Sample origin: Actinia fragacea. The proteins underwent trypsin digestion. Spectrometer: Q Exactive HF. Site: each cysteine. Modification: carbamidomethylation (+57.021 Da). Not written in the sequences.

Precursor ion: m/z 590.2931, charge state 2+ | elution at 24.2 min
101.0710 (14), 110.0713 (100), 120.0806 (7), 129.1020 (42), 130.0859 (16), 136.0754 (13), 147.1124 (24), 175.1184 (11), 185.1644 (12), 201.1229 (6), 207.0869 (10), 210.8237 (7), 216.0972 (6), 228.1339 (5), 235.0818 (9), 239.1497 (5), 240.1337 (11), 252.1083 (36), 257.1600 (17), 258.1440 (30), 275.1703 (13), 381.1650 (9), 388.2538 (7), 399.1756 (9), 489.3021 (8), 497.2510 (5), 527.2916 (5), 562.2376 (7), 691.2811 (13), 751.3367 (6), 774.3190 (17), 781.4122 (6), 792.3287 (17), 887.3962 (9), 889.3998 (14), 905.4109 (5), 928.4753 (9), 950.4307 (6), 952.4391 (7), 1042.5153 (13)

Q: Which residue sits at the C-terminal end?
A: Lysine (K).

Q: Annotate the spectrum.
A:
| m/z | ion |
|---|---|
| 101.07 | Q immonium |
| 110.07 | H immonium |
| 120.08 | F immonium |
| 129.10 | y1-H2O |
| 130.09 | y1-NH3 |
| 136.08 | Y immonium |
| 147.11 | y1 |
| 235.08 | b2-NH3 |
| 252.11 | b2 |
| 257.16 | y2-H2O |
| 258.14 | y2-NH3 |
| 275.17 | y2 |
| 381.17 | b3-H2O |
| 388.25 | y3 |
| 399.18 | b3 |
| 489.30 | y4 |
| 562.24 | b4 |
| 691.28 | b5 |
| 774.32 | b6-H2O |
| 781.41 | y6 |
| 792.33 | b6 |
| 887.40 | b7-H2O |
| 905.41 | b7 |
| 928.48 | y7 |
| 1042.52 | y8 |

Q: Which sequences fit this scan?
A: HNFYETIQK (0.99)